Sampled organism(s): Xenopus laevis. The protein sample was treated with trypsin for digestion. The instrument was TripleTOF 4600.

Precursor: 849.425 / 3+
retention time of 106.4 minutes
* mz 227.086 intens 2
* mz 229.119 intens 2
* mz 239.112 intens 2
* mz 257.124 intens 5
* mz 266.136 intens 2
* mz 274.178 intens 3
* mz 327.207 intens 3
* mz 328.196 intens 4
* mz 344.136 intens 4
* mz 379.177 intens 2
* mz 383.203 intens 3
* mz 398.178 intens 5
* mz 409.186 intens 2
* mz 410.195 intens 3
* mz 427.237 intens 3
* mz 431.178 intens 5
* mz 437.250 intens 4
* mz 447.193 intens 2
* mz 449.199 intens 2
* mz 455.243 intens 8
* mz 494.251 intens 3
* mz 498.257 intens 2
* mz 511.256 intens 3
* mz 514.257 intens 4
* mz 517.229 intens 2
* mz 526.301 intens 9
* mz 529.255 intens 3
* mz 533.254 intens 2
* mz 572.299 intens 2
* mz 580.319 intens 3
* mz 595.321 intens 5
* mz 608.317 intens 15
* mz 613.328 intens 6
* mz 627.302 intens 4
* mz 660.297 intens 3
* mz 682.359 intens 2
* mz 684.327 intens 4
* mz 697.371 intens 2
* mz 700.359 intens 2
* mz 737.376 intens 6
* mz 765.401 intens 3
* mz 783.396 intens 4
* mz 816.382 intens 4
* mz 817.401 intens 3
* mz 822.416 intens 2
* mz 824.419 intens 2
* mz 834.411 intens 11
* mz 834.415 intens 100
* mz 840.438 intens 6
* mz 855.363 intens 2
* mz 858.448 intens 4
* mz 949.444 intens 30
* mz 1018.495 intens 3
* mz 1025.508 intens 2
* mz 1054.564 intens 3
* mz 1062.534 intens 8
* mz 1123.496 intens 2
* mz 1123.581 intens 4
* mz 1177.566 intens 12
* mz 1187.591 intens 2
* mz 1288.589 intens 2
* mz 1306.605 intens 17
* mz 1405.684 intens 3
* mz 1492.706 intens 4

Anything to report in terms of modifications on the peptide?
The answer is no.

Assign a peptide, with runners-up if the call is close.
VVQQASSTGPVSVEDIDPEGNYVR (near certain)

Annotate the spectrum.
949.444 → y8
1306.605 → y11
608.317 → y5
1177.566 → y10
834.411 → y7
526.301 → b5
1062.534 → y9
840.438 → b9-H2O
613.328 → b6
737.376 → y6
595.321 → b6-H2O
431.178 → int. SVED
783.396 → b8-H2O
437.250 → y3
1492.706 → y13
627.302 → int. PVSVED
858.448 → b9
1123.581 → b12-H2O
817.401 → y7-NH3
427.237 → int. VQQA
1405.684 → y12
327.207 → b3
1054.564 → b11
229.119 → int. VE
1288.589 → y11-H2O
682.359 → b7-H2O
700.359 → b7

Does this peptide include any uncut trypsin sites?
None.